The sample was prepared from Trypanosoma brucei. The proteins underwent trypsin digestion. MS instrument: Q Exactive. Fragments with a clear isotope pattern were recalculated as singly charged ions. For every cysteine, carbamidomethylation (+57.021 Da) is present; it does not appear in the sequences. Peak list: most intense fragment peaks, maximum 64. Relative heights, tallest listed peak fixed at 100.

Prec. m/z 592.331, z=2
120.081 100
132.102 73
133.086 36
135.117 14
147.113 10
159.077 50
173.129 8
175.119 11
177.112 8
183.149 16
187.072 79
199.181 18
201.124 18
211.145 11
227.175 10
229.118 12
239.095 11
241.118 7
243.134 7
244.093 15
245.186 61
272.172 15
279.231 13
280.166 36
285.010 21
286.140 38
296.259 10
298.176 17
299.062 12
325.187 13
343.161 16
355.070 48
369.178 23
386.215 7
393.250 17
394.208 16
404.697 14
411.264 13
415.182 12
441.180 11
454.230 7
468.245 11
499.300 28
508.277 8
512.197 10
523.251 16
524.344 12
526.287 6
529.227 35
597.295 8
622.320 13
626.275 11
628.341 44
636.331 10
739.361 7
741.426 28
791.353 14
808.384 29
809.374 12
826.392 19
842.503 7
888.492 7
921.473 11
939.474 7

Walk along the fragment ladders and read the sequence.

The 2+ precursor at m/z 592.331 corresponds to a neutral mass of 1182.647 Da.

b fragments, read from the N-terminus, starting with one proton (1.007):
b 187.072: +186.065 = possibly W, or A + D, or E + G
b 286.140: +99.068 = V
b 415.182: +129.042 = E
b 529.227: +114.045 = N
b 626.275: +97.048 = P
b 739.361: +113.086 = L/I
b 826.392: +87.031 = S
b 939.474: +113.082 = L/I
End of the b ladder to MH+ - H2O: 226.17 = perhaps L/I + L/I

Together the steps give <gap 186.065>VENPLSL<gap 226.17>, with each open stretch written as its mass. Each L may be isoleucine.

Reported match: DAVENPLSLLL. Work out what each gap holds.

186.065 = DA (calculated 186.064)
226.17 = LL (calculated 226.168)
Whole peptide: calculated 1182.650 Da, measured 1182.647.

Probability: 0.99
Labelled peaks: y1 132.102; y2 245.186; b2 187.072; b3 286.140; b4 415.182; b5 529.227; b6 626.275; b7 739.361; b8 826.392; b9 939.474; y2-H2O 227.175; b5-NH3 512.197; b8-H2O 808.384; b8-NH3 809.374; b9-H2O 921.473; a2 159.077; PLS-H2O internal 280.166; PLS internal 298.176; NPL internal 325.187; VEN internal 343.161; ENPL internal 454.230; PLSLL internal 524.344